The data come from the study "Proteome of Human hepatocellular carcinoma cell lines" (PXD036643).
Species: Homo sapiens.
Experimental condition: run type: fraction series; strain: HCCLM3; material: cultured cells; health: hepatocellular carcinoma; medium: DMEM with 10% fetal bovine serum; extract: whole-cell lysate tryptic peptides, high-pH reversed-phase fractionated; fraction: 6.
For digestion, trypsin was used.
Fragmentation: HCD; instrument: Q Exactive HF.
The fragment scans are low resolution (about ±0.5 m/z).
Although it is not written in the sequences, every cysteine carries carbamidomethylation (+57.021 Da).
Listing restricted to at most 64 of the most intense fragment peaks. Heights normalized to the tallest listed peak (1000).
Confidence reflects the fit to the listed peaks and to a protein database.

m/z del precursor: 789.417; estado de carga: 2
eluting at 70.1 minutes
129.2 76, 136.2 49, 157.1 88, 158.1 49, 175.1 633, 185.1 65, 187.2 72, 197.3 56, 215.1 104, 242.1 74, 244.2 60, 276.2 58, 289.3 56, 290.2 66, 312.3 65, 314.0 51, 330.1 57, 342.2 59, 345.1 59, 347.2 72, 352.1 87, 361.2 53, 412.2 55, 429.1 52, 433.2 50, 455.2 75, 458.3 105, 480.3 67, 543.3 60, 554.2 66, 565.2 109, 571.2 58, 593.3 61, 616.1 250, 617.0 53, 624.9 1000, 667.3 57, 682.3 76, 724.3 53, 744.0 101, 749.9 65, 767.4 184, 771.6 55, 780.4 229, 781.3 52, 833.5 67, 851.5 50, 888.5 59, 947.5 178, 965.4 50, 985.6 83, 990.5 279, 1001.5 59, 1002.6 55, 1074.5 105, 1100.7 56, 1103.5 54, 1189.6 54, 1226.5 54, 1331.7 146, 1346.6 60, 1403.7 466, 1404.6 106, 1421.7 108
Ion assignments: 175.1 y1 +R, 290.2 y2 +D, 985.6 y8, 682.3 y11(2+) +D(+21.98)QL, 215.1 b2 +LT, 352.1 b3 +D(+21.98), 480.3 b4 +Q, 593.3 b5 +L, 1403.7 b12, 157.1 y1-H2O, 433.2 y3-NH3, 1346.6 y11-NH3, 187.2 a2, 565.2 a5, 1001.5 a9, 1100.7 a10, 780.4 parent-H2O(2+), 1404.6 b12+i
Candidates:
1. LTDQLPLIIVCDR, carrying a sodium ion in place of a proton (+21.982 Da) at an undetermined site (0.90)